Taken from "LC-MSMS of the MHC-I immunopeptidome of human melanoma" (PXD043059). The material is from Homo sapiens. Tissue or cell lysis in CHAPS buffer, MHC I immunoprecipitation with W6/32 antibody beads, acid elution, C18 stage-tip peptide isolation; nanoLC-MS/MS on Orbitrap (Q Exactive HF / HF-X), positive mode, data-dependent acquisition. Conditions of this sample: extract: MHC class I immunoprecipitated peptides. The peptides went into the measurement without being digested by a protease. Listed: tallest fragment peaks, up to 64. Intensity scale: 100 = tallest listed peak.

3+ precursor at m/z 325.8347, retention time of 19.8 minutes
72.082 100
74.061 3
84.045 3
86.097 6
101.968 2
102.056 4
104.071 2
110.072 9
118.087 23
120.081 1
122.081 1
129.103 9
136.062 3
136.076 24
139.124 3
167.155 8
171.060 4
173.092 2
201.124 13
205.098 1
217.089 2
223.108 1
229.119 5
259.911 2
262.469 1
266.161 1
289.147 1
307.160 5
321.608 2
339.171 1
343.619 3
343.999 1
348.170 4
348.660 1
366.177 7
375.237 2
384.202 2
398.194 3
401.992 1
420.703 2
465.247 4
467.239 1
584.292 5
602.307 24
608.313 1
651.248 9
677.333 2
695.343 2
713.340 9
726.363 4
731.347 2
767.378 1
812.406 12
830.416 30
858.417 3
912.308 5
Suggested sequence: VEHKGGSYV (0.95)
Molecular formula: C43H66N12O14
Theoretical neutral mass: 974.4821 Da
Explained intensity: 61%
Cleavages seen: 5 of 8
From protein: Ubiquitin carboxyl-terminal hydrolase 48 (USP48, Q86UV5)
Residues: 327-335
Taxon: Homo sapiens
Precursor neutral mass: 974.482 Da
Residues whose order the peaks leave open: V1-E2, K4-G6
Fragment matches: imm V = 72.082, a8 = 830.416, imm Y = 136.076, y1 = 118.087, a2 = 201.124, imm H = 110.072, b3 = 366.177, b2 = 229.119, imm E = 102.056, b7^2 = 348.170, b8 = 858.417, imm E-18 = 84.045, b7-18 = 677.333, b7 = 695.343, b8-18^2 = 420.703, int HK = 266.161, b6 = 608.313, b7-18^2 = 339.171